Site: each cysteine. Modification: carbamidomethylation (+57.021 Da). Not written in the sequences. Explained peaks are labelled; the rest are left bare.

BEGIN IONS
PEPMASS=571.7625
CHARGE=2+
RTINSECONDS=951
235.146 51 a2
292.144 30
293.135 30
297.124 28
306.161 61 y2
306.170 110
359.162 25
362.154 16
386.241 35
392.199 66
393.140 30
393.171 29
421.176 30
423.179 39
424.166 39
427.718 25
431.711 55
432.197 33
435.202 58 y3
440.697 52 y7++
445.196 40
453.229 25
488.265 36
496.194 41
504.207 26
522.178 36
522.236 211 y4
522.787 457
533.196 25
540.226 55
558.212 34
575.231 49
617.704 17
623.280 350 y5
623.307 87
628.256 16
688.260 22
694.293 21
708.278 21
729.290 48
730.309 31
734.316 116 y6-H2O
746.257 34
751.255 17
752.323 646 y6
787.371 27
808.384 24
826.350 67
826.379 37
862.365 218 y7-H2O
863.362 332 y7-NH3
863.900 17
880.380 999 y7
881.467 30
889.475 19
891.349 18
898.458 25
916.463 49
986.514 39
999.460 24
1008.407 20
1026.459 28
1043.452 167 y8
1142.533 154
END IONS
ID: VYQETSEMR (confidence 99%)
PTMs: none; Molecular formula: C47H75N13O18S; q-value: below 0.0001; Neutral mass: 1141.510 Da

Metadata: Source organism: Homo sapiens. Sample conditions: strain: HEK293T; material: cell lysate; extract: TiO2 phosphopeptide enrichment. The enzyme used for digestion was trypsin.